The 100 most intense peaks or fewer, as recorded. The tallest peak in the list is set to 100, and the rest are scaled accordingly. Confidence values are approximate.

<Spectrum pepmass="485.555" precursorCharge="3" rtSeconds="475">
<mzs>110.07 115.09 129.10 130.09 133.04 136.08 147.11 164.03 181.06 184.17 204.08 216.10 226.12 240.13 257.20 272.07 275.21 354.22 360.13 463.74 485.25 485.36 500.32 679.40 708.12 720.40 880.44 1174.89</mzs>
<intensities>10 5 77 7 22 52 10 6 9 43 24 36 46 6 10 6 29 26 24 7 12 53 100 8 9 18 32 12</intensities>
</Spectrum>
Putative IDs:
* SQC(+57.02)AQC(+57.02)GYPQKK 0.99
Mods: carbamidomethylation on C3 and carbamidomethylation on C6 | Monoisotopic mass: 1453.6442 Da | Bonds covered: 6 of 11 | Protein: Ribosomal protein L37 (552494, A0A7M7RDA1) | Residues: 32-43 | Species: Apis mellifera | Neutral mass: 1453.643 Da
Fragment ions:
mz,ion
129.10,y1-H2O+
130.09,y1-NH3+
133.04,Imm-C(cam)
136.08,Imm-Y
147.11,y1+
216.10,b2+
226.12,internal PQ
257.20,y2-H2O+
275.21,y2+
354.22,internal PQK
360.13,internal QC(+57.02)A
500.32,y4+
720.40,y6+
880.44,y7+

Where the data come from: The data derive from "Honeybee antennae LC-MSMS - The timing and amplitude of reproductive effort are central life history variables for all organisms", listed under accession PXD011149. Species sampled: Apis mellifera. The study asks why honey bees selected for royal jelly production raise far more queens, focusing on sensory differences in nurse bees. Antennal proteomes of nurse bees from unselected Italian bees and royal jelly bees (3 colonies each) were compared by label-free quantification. Proteolysis was carried out with trypsin. These spectra were measured on Q Exactive.